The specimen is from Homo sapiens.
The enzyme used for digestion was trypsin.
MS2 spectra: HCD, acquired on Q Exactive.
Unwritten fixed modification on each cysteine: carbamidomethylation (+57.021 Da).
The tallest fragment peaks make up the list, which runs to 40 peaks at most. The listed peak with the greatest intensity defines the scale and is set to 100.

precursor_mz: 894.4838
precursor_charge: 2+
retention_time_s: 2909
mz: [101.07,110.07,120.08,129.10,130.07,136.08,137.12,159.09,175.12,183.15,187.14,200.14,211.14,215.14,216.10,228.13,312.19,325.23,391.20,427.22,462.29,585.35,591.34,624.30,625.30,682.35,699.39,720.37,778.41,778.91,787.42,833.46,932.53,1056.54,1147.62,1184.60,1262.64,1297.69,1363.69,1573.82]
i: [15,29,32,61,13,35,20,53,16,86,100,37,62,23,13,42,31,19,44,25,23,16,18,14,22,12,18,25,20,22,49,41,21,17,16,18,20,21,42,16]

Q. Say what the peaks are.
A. 110.07 -> immonium H, 137.12 -> y1-H2O, 183.15 -> int IP-CO, 187.14 -> a2, 211.14 -> int IP, 215.14 -> b2, 216.10 -> int NT, 312.19 -> b3, 325.23 -> y3, 427.22 -> int PLTD, 462.29 -> y4, 591.34 -> y5, 682.35 -> y12++, 720.37 -> y6, 778.41 -> y14-H2O++, 778.91 -> y14-NH3++, 787.42 -> y14++, 833.46 -> y7, 932.53 -> y8, 1147.62 -> y10, 1262.64 -> y11, 1363.69 -> y12, 1573.82 -> y14

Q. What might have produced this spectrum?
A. TIPLTDNTVIEEHLGK(+8)
Match probability: 0.99

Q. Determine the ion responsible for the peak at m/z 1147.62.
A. The peak at m/z 1147.62 is assigned to y10, which represents the last 10 residues (NTVIEEHLGK), charge 1+.

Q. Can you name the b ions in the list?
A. b2 and b3.

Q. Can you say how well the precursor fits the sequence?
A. Taking 894.4851 as the calculated m/z, the error equals -1.4 ppm.

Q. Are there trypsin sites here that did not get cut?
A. Missed cleavages: none.